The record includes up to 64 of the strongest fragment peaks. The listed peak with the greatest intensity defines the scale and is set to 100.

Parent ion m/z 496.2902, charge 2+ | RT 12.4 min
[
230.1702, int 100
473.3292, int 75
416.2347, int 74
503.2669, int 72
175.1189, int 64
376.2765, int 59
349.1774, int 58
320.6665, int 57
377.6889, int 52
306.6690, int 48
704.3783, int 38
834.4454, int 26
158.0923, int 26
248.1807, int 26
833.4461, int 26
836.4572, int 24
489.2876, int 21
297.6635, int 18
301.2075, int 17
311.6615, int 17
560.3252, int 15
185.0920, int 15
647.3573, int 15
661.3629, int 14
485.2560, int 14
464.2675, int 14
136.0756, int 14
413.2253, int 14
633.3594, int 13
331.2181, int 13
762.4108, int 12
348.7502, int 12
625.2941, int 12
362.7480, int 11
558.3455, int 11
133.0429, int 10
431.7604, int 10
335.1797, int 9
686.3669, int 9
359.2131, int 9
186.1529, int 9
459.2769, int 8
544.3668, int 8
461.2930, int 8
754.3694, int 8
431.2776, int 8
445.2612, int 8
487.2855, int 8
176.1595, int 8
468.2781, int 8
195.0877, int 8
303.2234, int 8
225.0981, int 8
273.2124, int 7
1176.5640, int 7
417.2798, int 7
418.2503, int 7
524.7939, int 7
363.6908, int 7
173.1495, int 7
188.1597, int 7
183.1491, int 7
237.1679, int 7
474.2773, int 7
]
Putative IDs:
#1 [TMT6plex]-TSAASGLR (prob. 99%)
Mods: a TMT 6/10/11-plex tag on the N-terminus; Calculated mass: 990.5661 Da; Error: -0.3 ppm; Backbone bonds with an ion: 7 of 7; Source protein: Rho GTPase-activating protein 27 (Arhgap27, Q6TLK4); Position in protein: 521-528; Organism: Rattus norvegicus; Precursor neutral mass: 990.566 Da; Residues the ladder does not order: none
Marked peaks:
  230.17 cleaved tag
  175.12 y1
  704.38 b6
  158.09 y1-NH3
  489.29 b3
  560.33 b4
  647.36 b5
  661.36 y7
  331.22 b1
  686.37 b6-H2O
  461.29 a3
  487.29 p-H2O++
  303.22 a1
  418.25 b2

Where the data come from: This one is from Rattus norvegicus. Recorded for this sample: material: whole brain. Proteins were subjected to digestion with trypsin. Instrument = Orbitrap Fusion; fragmentation = HCD.